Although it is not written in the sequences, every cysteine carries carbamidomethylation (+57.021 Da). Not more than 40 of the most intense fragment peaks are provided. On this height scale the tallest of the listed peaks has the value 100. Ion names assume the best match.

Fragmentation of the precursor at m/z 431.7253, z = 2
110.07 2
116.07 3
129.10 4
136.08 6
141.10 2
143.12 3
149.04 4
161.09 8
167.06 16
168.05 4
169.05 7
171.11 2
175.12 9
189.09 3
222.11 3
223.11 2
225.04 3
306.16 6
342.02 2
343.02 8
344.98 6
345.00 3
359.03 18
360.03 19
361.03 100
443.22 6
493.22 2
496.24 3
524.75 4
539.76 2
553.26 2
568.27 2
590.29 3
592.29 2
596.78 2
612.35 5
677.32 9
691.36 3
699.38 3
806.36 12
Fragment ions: y1 +R = 175.12 | y6 = 612.35 | y7 +S = 699.38 | a2 = 223.11 | imm. Y = 136.08
Leading candidate: YSSGPPVR [good, 90%]
Modifications: none; Bond coverage: 3 of 7; Species: Phaffia rhodozyma; Stretches of unproven order: S3-V7

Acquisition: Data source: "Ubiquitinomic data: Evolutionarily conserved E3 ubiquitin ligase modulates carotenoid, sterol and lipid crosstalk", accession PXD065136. Sample origin: Phaffia rhodozyma. Sample conditions: strain: CBS 6938; genotype: wild type; material: cells; time: 12 h culture; extract: K-ε-GG ubiquitin remnant peptide enrichment. Cleavage enzyme: trypsin. The instrument in this experiment was Q Exactive HF-X; ions were fragmented by HCD.